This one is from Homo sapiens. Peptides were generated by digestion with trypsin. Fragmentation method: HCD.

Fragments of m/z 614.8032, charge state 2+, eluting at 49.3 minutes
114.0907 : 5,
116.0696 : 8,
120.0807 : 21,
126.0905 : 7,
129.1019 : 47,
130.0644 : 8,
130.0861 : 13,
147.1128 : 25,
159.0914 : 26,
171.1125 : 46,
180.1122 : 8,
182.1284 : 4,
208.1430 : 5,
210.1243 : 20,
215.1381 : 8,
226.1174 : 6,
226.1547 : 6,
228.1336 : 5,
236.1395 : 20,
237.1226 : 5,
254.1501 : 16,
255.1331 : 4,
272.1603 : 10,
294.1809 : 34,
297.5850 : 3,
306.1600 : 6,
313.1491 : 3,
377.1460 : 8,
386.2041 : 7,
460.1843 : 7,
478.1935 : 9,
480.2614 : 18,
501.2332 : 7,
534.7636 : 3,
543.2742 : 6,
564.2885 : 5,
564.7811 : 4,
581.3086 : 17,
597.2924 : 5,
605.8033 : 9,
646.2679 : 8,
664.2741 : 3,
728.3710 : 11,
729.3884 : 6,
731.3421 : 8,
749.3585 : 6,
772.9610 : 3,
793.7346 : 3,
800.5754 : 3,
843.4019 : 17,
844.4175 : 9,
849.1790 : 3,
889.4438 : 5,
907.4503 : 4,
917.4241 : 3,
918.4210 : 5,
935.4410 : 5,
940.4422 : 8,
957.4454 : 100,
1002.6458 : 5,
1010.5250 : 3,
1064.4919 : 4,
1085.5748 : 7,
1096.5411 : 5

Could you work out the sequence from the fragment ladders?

The precursor at m/z 614.8032 with charge 2+ has a neutral mass of 1227.592 Da.

y series | from C-terminus | start H2O + H+ (19.018):
y1 147.1128: +128.0950 = K
y2 294.1809: +147.0681 = F
y3 480.2614: +186.0805 = W
y4 581.3086: +101.0472 = T
y5 728.3710: +147.0624 = F
y6 843.4019: +115.0309 = D
y7 957.4454: +114.0435 = N
Mass difference, last y ion to MH+: 271.15 = an open gap

The b series goes from the N-terminus, and its starting value is a proton (1.007):
b? 272.1603: +271.1530 = an open gap
b? 386.2041: +114.0438 = N
b? 501.2332: +115.0291 = D

What the steps support is [271.1530]NDFTWFK; they leave the rest open.

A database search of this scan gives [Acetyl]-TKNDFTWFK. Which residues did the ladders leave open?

[Acetyl]-TK weighs 271.153, for the gap of 271.1530.
Peptide mass: 1227.592 Da (calculated).

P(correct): 99%
Identified fragments: a(1) (116.0696), imm(F) (120.0807), y(1)-H2O (129.1019), y(1)-NH3 (130.0861), y(1) (147.1128), imm(W) (159.0914), b(2)-H2O (254.1501), b(2)-NH3 (255.1331), b(2) (272.1603), y(2) (294.1809), int. NDF (377.1460), b(3) (386.2041), int. NDFT (478.1935), y(3) (480.2614), b(4) (501.2332), y(8)-NH3²⁺ (534.7636), y(8)²⁺ (543.2742), y(4)-NH3 (564.2885), y(4) (581.3086), precursor-H2O²⁺ (605.8033), y(5) (728.3710), b(6)-H2O (731.3421), y(6) (843.4019), b(7)-H2O (917.4241), y(7) (957.4454), b(8)-H2O (1064.4919)